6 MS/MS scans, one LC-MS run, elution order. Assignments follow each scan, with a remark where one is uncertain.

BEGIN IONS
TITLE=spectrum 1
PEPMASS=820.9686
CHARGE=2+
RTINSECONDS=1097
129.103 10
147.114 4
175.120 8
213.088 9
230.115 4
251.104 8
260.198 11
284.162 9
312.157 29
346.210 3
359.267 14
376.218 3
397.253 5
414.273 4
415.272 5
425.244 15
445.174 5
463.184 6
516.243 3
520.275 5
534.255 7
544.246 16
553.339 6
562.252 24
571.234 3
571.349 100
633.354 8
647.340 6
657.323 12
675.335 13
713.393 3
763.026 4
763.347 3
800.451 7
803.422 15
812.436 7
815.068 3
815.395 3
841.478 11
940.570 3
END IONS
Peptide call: KTGATELVPVAEVAQK
How sure: 0.60
Precursor neutral mass: 1639.923 Da
Labelled peaks: 147.114 (y1), 346.210 (y3), 841.478 (y8), 800.451 (b8), 129.103 (y1-H2O), 633.354 (y12-H2O 2+), 812.436 (prec-NH3 2+)

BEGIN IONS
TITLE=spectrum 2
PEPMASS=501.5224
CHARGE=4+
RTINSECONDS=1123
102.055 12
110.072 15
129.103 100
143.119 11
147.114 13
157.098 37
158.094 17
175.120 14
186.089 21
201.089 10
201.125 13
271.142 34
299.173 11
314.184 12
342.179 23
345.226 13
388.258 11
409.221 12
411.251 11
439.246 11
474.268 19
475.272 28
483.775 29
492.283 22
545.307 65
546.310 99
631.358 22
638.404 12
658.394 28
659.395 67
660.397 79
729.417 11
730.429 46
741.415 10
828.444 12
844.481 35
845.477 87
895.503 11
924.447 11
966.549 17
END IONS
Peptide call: VATHVTEADIAEQHIGIAK
How sure: 0.90
Intensity explained: 26%; Precursor neutral mass: 2002.060 Da
Labelled peaks: 147.114 (y1), 388.258 (y4), 638.404 (y6), 895.503 (y8), 299.173 (y8 3+), 966.549 (y9), 483.775 (y9 2+), 409.221 (b4), 924.447 (b9), 129.103 (y1-H2O), 201.125 (y2-NH3), 439.246 (y8-H2O 2+), 143.119 (a2), 102.055 (imm E), 110.072 (imm H)
Further peaks fit a co-eluting peptide: GVNALAEAVR/2 at m/z 500.29, with 157.098 (b2), 175.120 (y1), 271.142 (b3), 342.179 (b4), 345.226 (y3), 474.268 (y4), 545.307 (y5), 658.394 (y6)

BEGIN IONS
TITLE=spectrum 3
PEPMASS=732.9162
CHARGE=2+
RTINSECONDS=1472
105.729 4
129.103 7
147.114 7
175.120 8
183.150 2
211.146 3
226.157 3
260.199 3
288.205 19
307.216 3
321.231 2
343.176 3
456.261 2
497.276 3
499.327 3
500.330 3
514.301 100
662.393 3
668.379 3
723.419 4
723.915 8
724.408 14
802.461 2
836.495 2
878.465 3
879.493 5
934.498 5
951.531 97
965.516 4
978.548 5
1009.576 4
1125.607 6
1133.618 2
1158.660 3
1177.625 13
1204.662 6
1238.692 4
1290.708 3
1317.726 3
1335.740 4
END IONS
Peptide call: RGEIPVLADPELR
How sure: 0.98
Intensity explained: 76%; Precursor neutral mass: 1463.818 Da
Labelled peaks: 175.120 (y1), 288.205 (y2), 514.301 (y4), 1009.576 (y9), 343.176 (b3), 456.261 (b4), 836.495 (b8), 951.531 (b9), 1177.625 (b11), 1290.708 (b12), 497.276 (y4-NH3), 934.498 (b9-NH3), 723.915 (prec-H2O 2+), 724.408 (prec-NH3 2+), 183.150 (int(IP-CO)), 211.146 (int(IP))

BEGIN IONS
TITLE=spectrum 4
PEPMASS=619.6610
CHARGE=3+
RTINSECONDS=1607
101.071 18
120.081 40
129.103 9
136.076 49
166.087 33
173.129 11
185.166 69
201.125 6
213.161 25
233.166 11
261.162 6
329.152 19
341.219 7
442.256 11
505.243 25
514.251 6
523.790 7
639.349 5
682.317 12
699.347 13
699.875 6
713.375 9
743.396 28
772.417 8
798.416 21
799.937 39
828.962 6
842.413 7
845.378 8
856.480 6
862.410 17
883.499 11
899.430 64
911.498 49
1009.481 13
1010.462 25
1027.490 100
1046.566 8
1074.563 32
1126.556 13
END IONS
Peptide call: EGVFFVDDNFIGNKKK
How sure: 0.60
Precursor neutral mass: 1855.961 Da
Labelled peaks: 639.349 (y11 2+), 129.103 (y1-H2O), 1046.566 (y9-NH3), 523.790 (y9-NH3 2+), 120.081 (imm F)
Further peaks fit a co-eluting peptide: LVQGERDLYF/2 at m/z 620.33, with 166.087 (y1), 213.161 (b2), 329.152 (y2), 341.219 (b3), 899.430 (y7), 911.498 (b8), 1027.490 (y8), 1074.563 (b9), 1126.556 (y9)

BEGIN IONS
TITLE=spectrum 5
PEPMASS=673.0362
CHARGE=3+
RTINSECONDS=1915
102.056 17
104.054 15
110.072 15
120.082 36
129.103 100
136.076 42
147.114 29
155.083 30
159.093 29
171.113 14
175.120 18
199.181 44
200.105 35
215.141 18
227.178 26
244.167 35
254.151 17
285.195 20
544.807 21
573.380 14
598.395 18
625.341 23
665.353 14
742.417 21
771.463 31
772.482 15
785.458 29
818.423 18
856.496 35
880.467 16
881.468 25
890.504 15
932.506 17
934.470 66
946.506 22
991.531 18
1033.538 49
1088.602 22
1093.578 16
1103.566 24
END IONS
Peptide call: LLFVTDGGMNIAPDLGQKK
How sure: 0.90
Intensity explained: 37%; Precursor neutral mass: 2016.087 Da
Labelled peaks: 147.114 (y1), 573.380 (y5), 785.458 (y7), 856.496 (y8), 227.178 (b2), 934.470 (b9), 129.103 (y1-H2O), 199.181 (a2), 104.054 (imm M), 120.082 (imm F)

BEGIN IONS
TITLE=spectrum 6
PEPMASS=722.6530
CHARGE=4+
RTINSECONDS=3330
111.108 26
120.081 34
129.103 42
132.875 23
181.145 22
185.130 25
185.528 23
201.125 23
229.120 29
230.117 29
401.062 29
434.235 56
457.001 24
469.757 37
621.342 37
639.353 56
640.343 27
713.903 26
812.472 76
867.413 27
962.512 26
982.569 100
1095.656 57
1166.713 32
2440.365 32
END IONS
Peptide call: QTPAQIVEAALQEDVQAIGISILSGAHK
How sure: 0.60
Precursor neutral mass: 2886.583 Da
Labelled peaks: 812.472 (y8), 982.569 (y10), 1095.656 (y11), 1166.713 (y12), 230.117 (b2), 639.353 (b6), 129.103 (y1-H2O), 621.342 (b6-H2O)

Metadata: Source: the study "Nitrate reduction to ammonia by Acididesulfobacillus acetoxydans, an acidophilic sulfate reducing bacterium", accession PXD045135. Sample organism: Acididesulfobacillus acetoxydans. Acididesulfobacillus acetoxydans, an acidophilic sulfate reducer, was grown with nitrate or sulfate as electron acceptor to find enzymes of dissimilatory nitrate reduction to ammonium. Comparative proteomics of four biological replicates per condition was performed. Sample details: strain: DSM 29876; material: cells; medium: anoxic basal medium with glycerol and yeast extract; time: mid-exponential phase; treatment: nitrate as electron acceptor (20 mM nitrate). enzyme=trypsin. The mass spectrometer used was Orbitrap Exploris 480, with HCD as the fragmentation method.